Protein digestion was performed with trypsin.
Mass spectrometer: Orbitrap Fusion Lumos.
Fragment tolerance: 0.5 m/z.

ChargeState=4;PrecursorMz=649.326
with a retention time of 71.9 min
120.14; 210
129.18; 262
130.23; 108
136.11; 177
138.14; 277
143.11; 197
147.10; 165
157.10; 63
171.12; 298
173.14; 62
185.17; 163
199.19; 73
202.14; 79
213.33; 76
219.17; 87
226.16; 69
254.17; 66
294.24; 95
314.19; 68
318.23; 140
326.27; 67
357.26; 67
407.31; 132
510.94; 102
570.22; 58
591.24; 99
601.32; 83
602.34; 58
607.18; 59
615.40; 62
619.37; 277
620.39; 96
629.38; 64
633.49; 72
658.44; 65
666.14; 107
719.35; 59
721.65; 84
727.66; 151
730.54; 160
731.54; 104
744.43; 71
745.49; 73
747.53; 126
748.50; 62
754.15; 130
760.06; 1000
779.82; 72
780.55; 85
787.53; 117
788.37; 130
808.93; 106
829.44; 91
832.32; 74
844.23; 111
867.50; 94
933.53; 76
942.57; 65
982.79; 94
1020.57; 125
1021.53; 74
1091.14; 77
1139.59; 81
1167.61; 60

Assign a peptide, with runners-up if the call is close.
* VAM(+15.99)PSEYNKVEYFSSVKPDLFK (confident, 99%)

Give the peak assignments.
{"120.14": "F immonium", "129.18": "y1-H2O+", "136.11": "Y immonium", "143.11": "a2+", "147.10": "y1+", "171.12": "b2+", "294.24": "y2+", "318.23": "b3+", "407.31": "y3+", "510.94": "y9++", "601.32": "y5-H2O+ or y15+++", "619.37": "y5+", "620.39": "y5+ isotope", "666.14": "y11++", "727.66": "y18+++", "730.54": "y12++", "747.53": "y6+", "748.50": "y6+ isotope", "760.06": "y19+++", "808.93": "y20+++", "829.44": "y7-NH3+", "844.23": "y14++", "933.53": "y8+", "982.79": "y16++", "1020.57": "y9+", "1021.53": "y9+ isotope", "1167.61": "y10+"}

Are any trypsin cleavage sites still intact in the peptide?
1 found, after K9.